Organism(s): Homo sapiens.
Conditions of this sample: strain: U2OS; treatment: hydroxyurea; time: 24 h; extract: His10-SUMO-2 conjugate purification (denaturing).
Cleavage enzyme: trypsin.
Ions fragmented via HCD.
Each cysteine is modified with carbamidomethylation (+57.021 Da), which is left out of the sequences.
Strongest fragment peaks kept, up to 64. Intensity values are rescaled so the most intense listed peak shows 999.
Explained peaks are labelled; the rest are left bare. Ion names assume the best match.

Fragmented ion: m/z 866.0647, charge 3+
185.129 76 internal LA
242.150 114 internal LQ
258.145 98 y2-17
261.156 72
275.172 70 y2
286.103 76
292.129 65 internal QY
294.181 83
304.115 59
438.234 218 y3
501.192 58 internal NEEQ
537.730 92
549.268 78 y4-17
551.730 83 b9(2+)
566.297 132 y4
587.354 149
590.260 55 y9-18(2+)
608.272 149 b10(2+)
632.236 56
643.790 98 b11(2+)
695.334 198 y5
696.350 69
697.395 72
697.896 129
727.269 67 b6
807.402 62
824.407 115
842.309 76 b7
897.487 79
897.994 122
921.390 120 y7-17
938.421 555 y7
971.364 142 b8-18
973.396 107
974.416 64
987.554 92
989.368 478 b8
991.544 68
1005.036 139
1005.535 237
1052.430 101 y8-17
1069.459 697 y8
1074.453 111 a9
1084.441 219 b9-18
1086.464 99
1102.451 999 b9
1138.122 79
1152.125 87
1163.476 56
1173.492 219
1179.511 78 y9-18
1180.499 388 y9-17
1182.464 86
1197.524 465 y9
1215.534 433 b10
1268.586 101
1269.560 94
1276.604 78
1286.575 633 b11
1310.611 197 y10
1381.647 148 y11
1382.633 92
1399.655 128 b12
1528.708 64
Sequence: EMAEHEDFLLALQMNEEQYQK - near certain, 99%
Modifications: none; Molecular formula: C112H170N28O39S2; Monoisotopic mass: 2595.1621 Da; Precursor error: +3.9 ppm; Matched intensity: 72%; Cleavages seen: 13 of 20; Source protein: E3 ubiquitin-protein ligase RNF216 (RNF216, Q9NWF9); Residues: 488-508